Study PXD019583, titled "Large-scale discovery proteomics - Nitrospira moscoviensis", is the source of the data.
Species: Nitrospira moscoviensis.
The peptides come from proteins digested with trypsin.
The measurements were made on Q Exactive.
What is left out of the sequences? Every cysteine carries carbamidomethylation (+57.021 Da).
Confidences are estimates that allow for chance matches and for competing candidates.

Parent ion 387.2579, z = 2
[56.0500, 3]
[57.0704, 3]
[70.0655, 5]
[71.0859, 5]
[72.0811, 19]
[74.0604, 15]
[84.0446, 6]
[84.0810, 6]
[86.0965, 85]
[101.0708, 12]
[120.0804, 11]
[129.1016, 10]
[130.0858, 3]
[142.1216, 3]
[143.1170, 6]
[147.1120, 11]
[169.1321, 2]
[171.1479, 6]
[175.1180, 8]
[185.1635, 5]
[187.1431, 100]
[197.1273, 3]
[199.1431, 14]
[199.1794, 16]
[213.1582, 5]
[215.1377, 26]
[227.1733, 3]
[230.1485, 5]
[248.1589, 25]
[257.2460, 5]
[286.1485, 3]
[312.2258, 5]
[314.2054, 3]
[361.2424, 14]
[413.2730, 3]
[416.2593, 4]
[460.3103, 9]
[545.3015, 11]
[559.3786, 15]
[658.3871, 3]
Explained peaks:
147.1120	y1 +K
248.1589	y2 +T
361.2424	y3 +L
460.3103	y4 +V
559.3786	y5 +V
215.1377	b2 +TL
314.2054	b3 +V
413.2730	b4 +V
129.1016	y1-H2O
130.0858	y1-NH3
230.1485	y2-H2O
197.1273	b2-H2O
74.0604	a1
187.1431	a2
171.1479	internal VV-CO
185.1635	internal LV-CO
199.1431	internal VV
213.1582	internal LV
312.2258	internal LVV
72.0811	imm. V
84.0810	imm. K-NH3
86.0965	imm. L/I
Rank 1: TLVVLTK [confident, 99%]
Calculated monoisotopic mass: 772.5058 Da
Error: -5.9 ppm
Protein: DUF3209 domain-containing protein (NITMOv2_1591, A0A0K2GAP3)
Location: 84-90
Organism: Nitrospira moscoviensis